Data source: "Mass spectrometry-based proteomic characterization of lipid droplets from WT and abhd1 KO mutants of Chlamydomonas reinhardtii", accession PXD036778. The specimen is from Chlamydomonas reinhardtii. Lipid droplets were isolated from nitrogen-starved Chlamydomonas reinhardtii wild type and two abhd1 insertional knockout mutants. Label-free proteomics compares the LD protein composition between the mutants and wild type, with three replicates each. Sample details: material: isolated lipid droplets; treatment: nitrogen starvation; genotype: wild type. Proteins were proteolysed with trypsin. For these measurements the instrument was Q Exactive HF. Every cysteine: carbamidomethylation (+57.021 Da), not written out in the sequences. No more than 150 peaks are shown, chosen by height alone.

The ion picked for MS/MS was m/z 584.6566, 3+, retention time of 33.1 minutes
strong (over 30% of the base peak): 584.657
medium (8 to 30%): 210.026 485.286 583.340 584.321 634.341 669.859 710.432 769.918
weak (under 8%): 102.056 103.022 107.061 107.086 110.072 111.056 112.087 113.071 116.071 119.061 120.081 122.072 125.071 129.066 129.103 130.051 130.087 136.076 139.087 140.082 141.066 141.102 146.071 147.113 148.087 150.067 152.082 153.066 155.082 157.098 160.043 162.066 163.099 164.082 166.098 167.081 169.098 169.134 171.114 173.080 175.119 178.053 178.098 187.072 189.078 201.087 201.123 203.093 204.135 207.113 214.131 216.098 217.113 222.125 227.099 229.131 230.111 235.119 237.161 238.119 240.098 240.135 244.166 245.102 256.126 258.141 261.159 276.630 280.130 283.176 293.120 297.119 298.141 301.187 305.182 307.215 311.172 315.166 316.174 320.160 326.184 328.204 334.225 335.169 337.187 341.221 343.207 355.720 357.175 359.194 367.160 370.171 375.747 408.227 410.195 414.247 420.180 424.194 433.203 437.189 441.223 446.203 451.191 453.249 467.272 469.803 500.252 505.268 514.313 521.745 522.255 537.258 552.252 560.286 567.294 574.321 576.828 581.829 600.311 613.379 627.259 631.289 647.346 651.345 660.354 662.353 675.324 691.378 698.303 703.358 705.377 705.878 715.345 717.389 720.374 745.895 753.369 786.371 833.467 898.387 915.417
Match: GRVVVRVAEADDAAPAR
Confidence in the match: secure
Theoretical neutral mass: 1750.9438 Da; Explained intensity: 53%; Bonds covered: 11 of 16; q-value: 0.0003; Protein: Enoyl reductase (ER) domain-containing protein (CHLRE_06g297400v5, A0A2K3DQP6); Taxon: Chlamydomonas reinhardtii; Measured neutral mass: 1750.948 Da; Residues whose order the peaks leave open: G1-R2, V4-R6, V7-A8, P15-A16
Matched peaks:
imm E	102.056
imm R-NH3	112.087
int AP-CO	141.102
int AP	169.098
int VA	171.114
y1+	175.119
int AD	187.072
int AE	201.087
b2+	214.131
y2-NH3+	229.131
int AAP	240.135
int AAPA	311.172
y3-NH3+	326.184
b6++	334.225
y3+	343.207
y4+	414.247
y5+	485.286
b11++	576.828
p+++	584.657
y6+	600.311
b12++	634.341
b13++	669.859
y7-NH3+	698.303
b14++	705.377
b14++ isotope	705.878
y7+	715.345
y14++	720.374
y15++	769.918
y8+	786.371
y9-NH3+	898.387
y9+	915.417